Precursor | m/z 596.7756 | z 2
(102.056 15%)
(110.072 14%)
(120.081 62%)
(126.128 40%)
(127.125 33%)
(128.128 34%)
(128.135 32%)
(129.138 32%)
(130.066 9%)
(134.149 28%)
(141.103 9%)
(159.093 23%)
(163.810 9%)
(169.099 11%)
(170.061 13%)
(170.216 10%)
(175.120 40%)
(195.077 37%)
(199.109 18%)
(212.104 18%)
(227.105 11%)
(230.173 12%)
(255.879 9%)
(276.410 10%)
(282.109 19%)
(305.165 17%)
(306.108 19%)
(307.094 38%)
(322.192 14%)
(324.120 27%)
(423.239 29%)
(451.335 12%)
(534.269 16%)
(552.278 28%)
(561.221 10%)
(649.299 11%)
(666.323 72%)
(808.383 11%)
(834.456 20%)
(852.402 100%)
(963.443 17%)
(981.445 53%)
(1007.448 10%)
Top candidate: NPEWNETFR
Posterior probability: 0.99
Formula: C53H73N15O17
Precursor error: +4.8 ppm
Intensity explained: 58%
Neutral mass: 1191.537 Da
Residues the ladder does not order: N1-P2
Fragment annotation:
y6: 852.402
y5: 666.323
imm(F): 120.081
y7: 981.445
y1: 175.120
b2-NH3: 195.077
y3: 423.239
y4: 552.278
b3-NH3: 324.120
imm(W): 159.093
internal PE-CO: 199.109
b2: 212.104
y2-NH3: 305.165
y7-H2O: 963.443
y4-H2O: 534.269
imm(E): 102.056
y2: 322.192
y5-NH3: 649.299
internal PE: 227.105

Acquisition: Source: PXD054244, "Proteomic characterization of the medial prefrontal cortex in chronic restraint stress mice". The sample analysed here came from Mus musculus. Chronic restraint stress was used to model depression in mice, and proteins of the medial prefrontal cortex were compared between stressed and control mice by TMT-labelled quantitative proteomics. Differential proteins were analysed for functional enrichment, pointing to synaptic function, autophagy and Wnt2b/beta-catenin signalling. Sample details: material: medial prefrontal cortex. Proteins were cut into peptides with trypsin. Instrument = Orbitrap Fusion Lumos.